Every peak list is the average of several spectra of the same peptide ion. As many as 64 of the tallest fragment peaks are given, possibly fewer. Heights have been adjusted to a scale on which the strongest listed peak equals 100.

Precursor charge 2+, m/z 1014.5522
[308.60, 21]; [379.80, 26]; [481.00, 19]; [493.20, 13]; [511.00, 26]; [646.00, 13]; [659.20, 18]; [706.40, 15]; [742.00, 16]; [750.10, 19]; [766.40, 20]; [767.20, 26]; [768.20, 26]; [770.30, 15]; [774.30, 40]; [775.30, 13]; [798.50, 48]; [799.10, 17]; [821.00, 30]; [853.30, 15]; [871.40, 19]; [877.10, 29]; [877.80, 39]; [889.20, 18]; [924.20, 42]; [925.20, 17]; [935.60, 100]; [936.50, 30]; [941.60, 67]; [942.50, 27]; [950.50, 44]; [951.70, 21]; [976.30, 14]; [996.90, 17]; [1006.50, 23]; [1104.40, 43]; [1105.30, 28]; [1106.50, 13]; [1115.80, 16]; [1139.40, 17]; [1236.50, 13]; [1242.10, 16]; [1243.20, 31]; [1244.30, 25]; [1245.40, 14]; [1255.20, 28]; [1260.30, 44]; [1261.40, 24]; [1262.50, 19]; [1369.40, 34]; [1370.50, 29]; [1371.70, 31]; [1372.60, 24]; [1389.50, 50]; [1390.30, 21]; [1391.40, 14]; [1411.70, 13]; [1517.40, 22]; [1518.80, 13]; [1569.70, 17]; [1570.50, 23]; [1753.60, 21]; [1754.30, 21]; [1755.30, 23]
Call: SAPAALKEGVSKDDAEALKK - firm, 99%
Formula: C87H150N24O31 | Theoretical neutral mass: 2027.0899 Da | Intensity explained: 53% | From protein: Large ribosomal subunit protein bL12 (rplL, P0A7K2) | Taxon: Escherichia coli | Order taken from the database: S1-A2, P3-L6, G9-V10, S11-K12, A15-E16
Marked peaks:
| m/z | ion |
|---|---|
| 659.20 | y6+ |
| 774.30 | y7+ |
| 889.20 | y8+ |
| 1104.40 | y10+ |
| 1260.30 | y12+ |
| 1389.50 | y13+ |
| 1517.40 | y14+ |
| 935.60 | y18++ |
| 511.00 | b6+ |
| 768.20 | b8+ |
| 924.20 | b10+ |
| 1139.40 | b12+ |
| 1369.40 | b14+ |
| 1569.70 | b16+ |
| 821.00 | b17++ |
| 1753.60 | b18+ |
| 941.60 | b19++ |
| 379.80 | b5-H2O+ |
| 493.20 | b6-H2O+ |
| 750.10 | b8-H2O+ |
| 1236.50 | b13-H2O+ |
| 877.80 | y17-H2O++ or b18++ |
| 775.30 | y7+ isotope |
| 925.20 | b10+ isotope |
| 1105.30 | y10+ isotope |
| 1261.40 | y12+ isotope |
| 1370.50 | b14+ isotope |
| 1390.30 | y13+ isotope |

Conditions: The sample comes from Escherichia coli. Fragment ions were generated by CID. The fragment scans are low resolution (about ±0.5 m/z).